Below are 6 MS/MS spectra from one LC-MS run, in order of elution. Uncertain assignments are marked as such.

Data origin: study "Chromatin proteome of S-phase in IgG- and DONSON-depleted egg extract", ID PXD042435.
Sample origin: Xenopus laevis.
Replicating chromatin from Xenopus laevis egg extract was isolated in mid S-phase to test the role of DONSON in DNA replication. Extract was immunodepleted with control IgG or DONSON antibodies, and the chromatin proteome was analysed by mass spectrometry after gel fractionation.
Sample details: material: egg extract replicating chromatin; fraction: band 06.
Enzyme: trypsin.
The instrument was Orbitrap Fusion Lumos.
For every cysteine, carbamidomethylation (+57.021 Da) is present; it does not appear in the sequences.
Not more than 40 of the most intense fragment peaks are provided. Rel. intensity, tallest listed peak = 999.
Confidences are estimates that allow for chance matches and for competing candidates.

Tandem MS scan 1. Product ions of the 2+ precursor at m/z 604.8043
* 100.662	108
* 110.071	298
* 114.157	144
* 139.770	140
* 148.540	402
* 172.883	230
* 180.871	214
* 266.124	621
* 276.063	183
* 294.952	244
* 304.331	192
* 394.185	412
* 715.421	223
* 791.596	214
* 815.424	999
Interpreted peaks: 110.07 imm H, 266.12 b3, 394.19 b4, 815.42 y7
Possible sequences:
- AGHQPTLEEAR (prob. 60%)

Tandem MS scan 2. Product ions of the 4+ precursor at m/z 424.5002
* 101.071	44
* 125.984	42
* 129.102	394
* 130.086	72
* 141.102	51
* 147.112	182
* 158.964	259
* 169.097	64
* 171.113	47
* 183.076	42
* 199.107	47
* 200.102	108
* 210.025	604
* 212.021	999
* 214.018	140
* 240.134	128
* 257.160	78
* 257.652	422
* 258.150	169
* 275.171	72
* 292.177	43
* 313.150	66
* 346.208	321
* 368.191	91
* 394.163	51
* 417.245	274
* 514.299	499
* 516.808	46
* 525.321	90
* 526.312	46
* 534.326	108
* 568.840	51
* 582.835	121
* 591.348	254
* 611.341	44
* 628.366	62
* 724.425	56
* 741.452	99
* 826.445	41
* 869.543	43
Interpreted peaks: 101.07 imm Q, 129.10 b2++, 130.09 y1-NH3, 141.10 internal PA-CO, 147.11 y1, 169.10 internal PA, 171.11 internal PT-CO, 199.11 internal PT, 200.10 internal AQ, 240.13 internal PAA, 257.16 y2-H2O, 257.65 y5++, 275.17 y2, 313.15 internal PTN, 346.21 y3, 368.19 internal PAAQ, 417.25 y4, 514.30 y5, 525.32 b9-H2O++, 534.33 b9++, 582.84 b10-NH3++, 591.35 b10++, 611.34 b5-NH3, 628.37 b5, 724.43 b6-NH3, 741.45 b6, 826.45 y8, 869.54 b7
Possible sequences:
- KKEELLKPTNPAAQK (prob. 99%)

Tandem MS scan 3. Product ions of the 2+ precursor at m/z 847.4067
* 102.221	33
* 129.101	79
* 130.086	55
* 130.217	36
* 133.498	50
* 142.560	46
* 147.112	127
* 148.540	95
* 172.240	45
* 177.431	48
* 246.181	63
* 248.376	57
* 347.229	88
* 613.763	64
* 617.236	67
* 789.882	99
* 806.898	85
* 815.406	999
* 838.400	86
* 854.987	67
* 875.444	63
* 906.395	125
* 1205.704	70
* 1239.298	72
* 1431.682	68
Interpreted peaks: 129.10 y1-H2O, 130.09 y1-NH3, 147.11 y1, 246.18 y2, 347.23 y3, 789.88 y14++, 815.41 precursor-CH4SO++, 838.40 precursor-H2O++, 875.44 y8, 906.40 b8
Possible sequences:
- DRLEASM[+15.9949]SPSQETVK (prob. 90%)

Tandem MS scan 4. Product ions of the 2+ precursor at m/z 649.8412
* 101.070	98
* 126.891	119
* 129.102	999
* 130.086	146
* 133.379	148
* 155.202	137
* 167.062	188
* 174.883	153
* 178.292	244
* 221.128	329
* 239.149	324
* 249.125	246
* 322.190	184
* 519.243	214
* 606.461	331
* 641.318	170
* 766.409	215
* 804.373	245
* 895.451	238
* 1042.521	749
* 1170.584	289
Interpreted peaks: nothing assigned
Possible sequences: none found

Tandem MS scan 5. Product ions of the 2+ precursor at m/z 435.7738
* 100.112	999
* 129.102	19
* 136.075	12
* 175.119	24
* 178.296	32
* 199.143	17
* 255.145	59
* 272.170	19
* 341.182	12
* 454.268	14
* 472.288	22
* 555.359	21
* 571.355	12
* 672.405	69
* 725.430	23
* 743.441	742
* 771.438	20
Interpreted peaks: nothing assigned
Possible sequences: not identified

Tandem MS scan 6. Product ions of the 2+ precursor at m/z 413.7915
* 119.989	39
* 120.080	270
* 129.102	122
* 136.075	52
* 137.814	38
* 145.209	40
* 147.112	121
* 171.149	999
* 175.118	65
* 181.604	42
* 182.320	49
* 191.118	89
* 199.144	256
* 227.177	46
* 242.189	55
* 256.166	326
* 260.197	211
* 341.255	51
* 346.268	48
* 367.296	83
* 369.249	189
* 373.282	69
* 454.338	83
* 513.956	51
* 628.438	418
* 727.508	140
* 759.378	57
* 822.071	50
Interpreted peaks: 129.10 y1-H2O, 147.11 y1, 171.15 a2, 199.14 b2, 227.18 internal LL, 242.19 a3, 256.17 internal AAL, 260.20 y2, 369.25 internal AALL, 373.28 y3, 628.44 y6, 727.51 y7
Possible sequences:
- VVAALLLK (prob. 85%)